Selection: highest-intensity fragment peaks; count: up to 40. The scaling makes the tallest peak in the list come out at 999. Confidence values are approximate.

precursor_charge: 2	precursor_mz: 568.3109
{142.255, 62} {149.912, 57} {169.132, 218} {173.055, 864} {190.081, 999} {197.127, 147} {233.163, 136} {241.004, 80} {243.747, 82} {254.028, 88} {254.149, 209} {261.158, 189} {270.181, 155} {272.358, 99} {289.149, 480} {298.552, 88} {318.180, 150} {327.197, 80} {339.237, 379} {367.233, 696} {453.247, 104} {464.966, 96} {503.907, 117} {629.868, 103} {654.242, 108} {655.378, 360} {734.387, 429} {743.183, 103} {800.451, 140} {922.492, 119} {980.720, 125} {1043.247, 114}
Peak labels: y(2)+ 190.081, y(2)-NH3+ 173.055, int PVGI 367.233, y(3)+ 289.149, b(7)+ 734.387, y(7)+ 655.378, int PV-CO 169.132, int PVG 254.149, b(2)+ 261.158, int VGI 270.181, b(3)+ 318.180, int PV 197.127, a(2)+ 233.163
Possible sequences:
- IFGYPVGIVGN	99%
Mods: none | Intensity explained: 70% | Protein's organism: Homo sapiens

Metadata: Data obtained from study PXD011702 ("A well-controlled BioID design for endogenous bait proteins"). The sample was sourced from Homo sapiens. The sample: strain: HCT116; material: cells; treatment: doxorubicin and biotin; dose: doxorubicin 1 µM; biotin 50 µM; time: 24 h; medium: McCoy's 5A with dialyzed FBS; extract: streptavidin enrichment of biotinylated proteins. The digesting enzyme was trypsin. These spectra were measured on Q Exactive. Where isotope peaks gave a fragment's charge, it was converted to its singly charged m/z.